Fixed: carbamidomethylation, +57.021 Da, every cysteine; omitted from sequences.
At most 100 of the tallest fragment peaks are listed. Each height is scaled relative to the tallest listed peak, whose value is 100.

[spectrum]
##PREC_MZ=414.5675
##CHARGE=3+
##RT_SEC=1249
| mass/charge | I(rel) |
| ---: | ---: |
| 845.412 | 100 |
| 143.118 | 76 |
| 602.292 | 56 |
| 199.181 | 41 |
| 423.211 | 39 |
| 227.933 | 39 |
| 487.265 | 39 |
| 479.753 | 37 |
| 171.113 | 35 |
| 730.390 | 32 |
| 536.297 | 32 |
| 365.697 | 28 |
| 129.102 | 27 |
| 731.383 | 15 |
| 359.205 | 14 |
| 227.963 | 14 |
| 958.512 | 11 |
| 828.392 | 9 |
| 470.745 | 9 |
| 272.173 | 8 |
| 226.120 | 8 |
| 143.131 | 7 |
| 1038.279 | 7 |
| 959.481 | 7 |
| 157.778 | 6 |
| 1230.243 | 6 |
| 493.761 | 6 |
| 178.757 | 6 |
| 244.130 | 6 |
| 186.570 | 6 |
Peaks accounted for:
272.173 y2
359.205 y3
487.265 y4
602.292 y5
730.390 y6
365.697 y6 2+
845.412 y7
423.211 y7 2+
479.753 y8 2+
536.297 y9 2+
171.113 b2
828.392 y7-NH3
470.745 y8-H2O 2+
143.118 a2
244.130 internal DK
Best match: AVLIDKDQSPR - 99%
Molecular formula: C53H92N16O18; Theoretical neutral mass: 1240.6776 Da; Precursor mass error: +2.5 ppm; Intensity explained: 72%; Bonds covered: 8 of 10; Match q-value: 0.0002; Neutral mass: 1240.681 Da; Residues whose order the peaks leave open: A1-V2, P10-R11

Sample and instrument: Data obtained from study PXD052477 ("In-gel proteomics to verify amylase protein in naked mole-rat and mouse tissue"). Species in the dataset: Mus musculus and Heterocephalus glaber. The sample: extract: in-gel tryptic digest. The proteins were cleaved with trypsin. The instrument in this experiment was Orbitrap Exploris 480; ions were fragmented by HCD.